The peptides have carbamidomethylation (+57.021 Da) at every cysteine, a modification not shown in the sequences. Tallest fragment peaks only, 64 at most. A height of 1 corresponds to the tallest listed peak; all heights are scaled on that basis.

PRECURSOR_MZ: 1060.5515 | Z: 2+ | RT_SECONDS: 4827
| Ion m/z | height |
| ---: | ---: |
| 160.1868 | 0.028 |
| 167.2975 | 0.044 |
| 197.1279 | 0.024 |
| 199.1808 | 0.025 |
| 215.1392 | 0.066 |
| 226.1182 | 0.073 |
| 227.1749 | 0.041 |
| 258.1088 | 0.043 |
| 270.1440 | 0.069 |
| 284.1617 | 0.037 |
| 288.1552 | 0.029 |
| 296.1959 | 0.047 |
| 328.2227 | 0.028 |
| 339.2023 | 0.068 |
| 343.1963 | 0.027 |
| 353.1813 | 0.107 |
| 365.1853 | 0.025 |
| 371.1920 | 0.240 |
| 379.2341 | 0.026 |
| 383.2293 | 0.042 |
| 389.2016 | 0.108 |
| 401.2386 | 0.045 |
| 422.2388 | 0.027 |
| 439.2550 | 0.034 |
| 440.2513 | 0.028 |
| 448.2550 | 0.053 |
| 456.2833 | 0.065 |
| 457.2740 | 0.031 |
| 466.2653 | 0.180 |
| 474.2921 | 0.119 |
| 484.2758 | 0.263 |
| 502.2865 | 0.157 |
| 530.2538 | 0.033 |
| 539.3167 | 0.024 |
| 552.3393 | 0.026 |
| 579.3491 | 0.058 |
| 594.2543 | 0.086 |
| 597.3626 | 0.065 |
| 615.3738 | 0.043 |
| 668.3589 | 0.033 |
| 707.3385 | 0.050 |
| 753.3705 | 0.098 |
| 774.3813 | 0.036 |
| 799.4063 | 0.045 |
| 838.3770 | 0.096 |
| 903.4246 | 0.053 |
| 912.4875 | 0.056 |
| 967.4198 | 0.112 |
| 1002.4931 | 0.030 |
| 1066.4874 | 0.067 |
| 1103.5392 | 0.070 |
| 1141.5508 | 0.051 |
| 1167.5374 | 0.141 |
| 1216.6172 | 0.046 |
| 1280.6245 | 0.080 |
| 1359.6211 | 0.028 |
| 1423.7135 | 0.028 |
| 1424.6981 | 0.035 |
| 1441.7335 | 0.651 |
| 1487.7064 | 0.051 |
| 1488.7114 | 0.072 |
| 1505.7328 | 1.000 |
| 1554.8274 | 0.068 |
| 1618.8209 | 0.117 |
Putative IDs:
1. LTSSIIPQLTVEMINDM[Oxidation]AK [confident]
Calculated mass: 2119.0905 Da; Explained intensity: 81%; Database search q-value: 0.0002; Protein: Peptidase, M16 family (PBR_1208, D8DZ96); Species: Segatella baroniae; Neutral mass: 2119.088 Da
Explained peaks:
197.1279  b2-H2O
199.1808  internal II-CO
215.1392  b2
226.1182  internal PQ
227.1749  internal II
270.1440  internal SSI-H2O
284.1617  b3-H2O
288.1552  internal SSI
339.2023  internal IPQ
343.1963  internal QLT
365.1853  y3
371.1920  b4-H2O
389.2016  b4
401.2386  internal SSII
440.2513  internal PQLT
474.2921  a5
484.2758  b5-H2O
502.2865  b5
530.2538  y5-CH4SO
539.3167  internal PQLTV
594.2543  y5
597.3626  b6-H2O
615.3738  b6
668.3589  internal PQLTVE
707.3385  y6
753.3705  y13++
774.3813  y7-CH4SO
838.3770  y7
903.4246  y8-CH4SO
967.4198  y8
1002.4931  y9-CH4SO
1066.4874  y9
1103.5392  y10-CH4SO
1167.5374  y10
1216.6172  y11-CH4SO
1280.6245  y11
1441.7335  y13-CH4SO
1487.7064  y13-H2O
1488.7114  y13-NH3
1505.7328  y13
1554.8274  y14-CH4SO
1618.8209  y14

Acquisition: The analysed material came from Segatella baroniae B14. The sample: strain: B14; material: cells; medium: M2-B. The digest was prepared with trypsin. Acquisition details: instrument Q Exactive HF, fragmentation HCD.